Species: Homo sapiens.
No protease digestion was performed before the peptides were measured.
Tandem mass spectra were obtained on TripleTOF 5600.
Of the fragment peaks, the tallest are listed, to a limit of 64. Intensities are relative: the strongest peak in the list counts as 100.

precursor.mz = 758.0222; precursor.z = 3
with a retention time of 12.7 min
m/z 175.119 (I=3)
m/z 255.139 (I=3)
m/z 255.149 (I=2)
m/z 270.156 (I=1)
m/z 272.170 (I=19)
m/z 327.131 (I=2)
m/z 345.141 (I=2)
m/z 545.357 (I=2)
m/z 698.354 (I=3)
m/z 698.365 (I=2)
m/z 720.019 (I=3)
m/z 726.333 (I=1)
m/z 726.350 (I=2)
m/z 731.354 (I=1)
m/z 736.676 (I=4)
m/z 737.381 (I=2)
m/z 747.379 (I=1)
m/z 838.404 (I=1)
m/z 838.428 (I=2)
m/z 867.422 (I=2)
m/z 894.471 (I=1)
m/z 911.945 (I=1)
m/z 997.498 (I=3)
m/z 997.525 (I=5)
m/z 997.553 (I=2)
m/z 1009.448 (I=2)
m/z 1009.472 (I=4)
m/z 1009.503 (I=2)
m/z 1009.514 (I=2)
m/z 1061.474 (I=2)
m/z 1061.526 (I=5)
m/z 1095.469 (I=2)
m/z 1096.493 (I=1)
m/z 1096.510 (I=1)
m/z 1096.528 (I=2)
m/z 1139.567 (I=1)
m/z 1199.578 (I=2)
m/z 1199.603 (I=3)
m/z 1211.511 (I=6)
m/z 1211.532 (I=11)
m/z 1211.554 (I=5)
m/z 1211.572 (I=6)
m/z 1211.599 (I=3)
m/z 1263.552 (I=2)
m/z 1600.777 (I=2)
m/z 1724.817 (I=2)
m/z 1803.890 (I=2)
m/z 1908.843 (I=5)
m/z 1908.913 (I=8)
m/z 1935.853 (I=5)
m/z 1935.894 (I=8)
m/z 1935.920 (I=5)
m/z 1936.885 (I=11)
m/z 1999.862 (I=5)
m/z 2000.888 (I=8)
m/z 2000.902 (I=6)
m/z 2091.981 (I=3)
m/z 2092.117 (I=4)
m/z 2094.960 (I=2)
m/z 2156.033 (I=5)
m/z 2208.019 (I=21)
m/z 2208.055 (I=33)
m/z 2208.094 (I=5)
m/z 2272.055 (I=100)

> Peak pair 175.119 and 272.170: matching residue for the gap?
The spacing of 97.051 matches proline (P), whose residue mass is 97.053.

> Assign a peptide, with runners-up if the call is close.
1) DTQFVRFDSDAASQRM(ox)EPR, probability 99%

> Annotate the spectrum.
- 175.119: y1
- 272.170: y2
- 1061.526: y9
- 1263.552: y11
- 345.141: b3
- 747.379: b6
- 1009.472: b8
- 1096.510: b9
- 1211.532: b10
- 1724.817: b15
- 2000.888: b17
- 255.149: y2-NH3
- 997.525: y9-CH4SO
- 1199.578: y11-CH4SO
- 327.131: b3-H2O
- 1936.885: b17-CH4SO
- 736.676: parent-CH4SO^3
- 2272.055: parent

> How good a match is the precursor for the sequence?
By calculation the m/z is 758.0186, which means an error of +4.8 ppm.

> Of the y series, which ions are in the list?
y1, y2, y9 and y11.

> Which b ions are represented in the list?
b3, b6, b8, b9, b10, b15 and b17.